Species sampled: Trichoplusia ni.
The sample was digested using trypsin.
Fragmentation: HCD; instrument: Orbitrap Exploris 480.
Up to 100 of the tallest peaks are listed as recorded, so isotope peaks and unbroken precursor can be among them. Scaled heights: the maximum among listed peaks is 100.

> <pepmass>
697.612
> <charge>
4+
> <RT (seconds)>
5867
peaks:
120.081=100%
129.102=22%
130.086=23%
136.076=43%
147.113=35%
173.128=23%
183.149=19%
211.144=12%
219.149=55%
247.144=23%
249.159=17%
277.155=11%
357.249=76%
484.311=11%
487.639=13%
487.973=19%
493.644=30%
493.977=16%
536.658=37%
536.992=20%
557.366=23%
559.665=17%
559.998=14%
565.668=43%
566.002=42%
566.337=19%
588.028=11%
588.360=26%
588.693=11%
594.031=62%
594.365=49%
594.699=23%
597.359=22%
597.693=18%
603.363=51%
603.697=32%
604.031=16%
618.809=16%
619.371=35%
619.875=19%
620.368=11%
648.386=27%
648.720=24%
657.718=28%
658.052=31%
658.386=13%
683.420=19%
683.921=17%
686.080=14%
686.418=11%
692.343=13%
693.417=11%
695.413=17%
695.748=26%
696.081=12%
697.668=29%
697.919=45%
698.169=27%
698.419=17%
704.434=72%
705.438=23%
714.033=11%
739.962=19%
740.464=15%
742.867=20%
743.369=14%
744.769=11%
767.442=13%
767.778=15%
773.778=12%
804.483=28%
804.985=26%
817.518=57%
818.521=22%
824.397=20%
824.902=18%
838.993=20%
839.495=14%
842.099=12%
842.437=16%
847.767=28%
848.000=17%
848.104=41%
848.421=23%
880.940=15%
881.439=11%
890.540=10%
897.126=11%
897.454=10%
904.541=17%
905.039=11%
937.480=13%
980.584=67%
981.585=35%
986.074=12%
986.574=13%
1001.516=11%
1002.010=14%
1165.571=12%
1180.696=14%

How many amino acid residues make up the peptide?
24 residues.

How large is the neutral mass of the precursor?
By the relation M = (m/z − 1.00728) × 4, M is 2786.419 Da.

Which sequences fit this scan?
- VFSLTTHQLLYTFAGEHARSSFFK, confident

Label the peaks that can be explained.
120.081 (immonium F) | 129.102 (y1-H2O) | 130.086 (y1-NH3) | 136.076 (immonium Y) | 147.113 (y1) | 219.149 (a2) | 247.144 (b2) | 277.155 (y2-NH3) | 618.809 (y11++) | 692.343 (y12++) | 742.867 (y13++) | 743.369 (y13++ M+1) | 824.397 (y14++) | 824.902 (y14++ M+1) | 847.767 (y22+++) | 848.104 (y22+++ M+1) | 880.940 (y15++) | 881.439 (y15++ M+1) | 937.480 (y16++) | 1001.516 (y17++) | 1002.010 (y17++ M+1) | 1165.571 (y10)

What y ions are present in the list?
y1, y10, y11, y12, y13, y14, y15, y16, y17 and y22.

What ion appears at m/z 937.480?
The peak at m/z 937.480 is assigned to y16++, which represents the last 16 residues (LLYTFAGEHARSSFFK), charge 2+.

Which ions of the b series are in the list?
b2.

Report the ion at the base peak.
At m/z 120.081 the ion is immonium F, which denotes the immonium ion of phenylalanine.